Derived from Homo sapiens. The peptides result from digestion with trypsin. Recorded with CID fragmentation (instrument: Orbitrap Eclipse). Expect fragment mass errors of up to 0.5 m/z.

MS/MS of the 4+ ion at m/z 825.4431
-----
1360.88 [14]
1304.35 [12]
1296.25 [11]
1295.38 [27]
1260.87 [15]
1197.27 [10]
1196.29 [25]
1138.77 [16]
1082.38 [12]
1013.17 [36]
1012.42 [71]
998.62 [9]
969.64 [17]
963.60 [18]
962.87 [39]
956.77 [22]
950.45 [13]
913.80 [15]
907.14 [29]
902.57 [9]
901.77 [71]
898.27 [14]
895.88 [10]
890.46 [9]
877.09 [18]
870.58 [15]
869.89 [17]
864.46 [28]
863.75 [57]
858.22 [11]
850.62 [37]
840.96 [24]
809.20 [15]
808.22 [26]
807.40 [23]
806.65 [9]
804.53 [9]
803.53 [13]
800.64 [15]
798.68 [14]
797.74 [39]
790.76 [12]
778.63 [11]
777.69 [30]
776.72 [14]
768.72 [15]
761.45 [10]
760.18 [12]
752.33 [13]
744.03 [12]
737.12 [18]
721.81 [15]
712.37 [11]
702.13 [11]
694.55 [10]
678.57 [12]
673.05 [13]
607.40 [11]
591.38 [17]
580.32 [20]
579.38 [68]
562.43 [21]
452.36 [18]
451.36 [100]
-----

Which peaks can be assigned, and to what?
451.36 = y1; 452.36 = y1 13C; 562.43 = y2-NH3; 579.38 = y2; 580.32 = y2 13C; 694.55 = y9++; 744.03 = y10++; 800.64 = y11++; 850.62 = b13++; 907.14 = b14++; 956.77 = b15++; 963.60 = b6; 1082.38 = b17++; 1138.77 = b18++; 1196.29 = b19++; 1260.87 = b20++; 1304.35 = b21++; 1360.88 = b22++

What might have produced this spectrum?
[+304.2071]-VDTVEDFAYGANILVNHLDESLQK[+304.2071] (prob. 99%)

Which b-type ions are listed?
b6, b13, b14, b15, b17, b18, b19, b20, b21 and b22.

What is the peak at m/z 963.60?
At m/z 963.60 the ion is b6, which denotes the first 6 residues (VDTVED), charge 1+.

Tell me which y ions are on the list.
y1, y2, y9, y10 and y11.

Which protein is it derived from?
Lecithin retinol acyltransferase (LRAT, O95237), residues 110 to 133.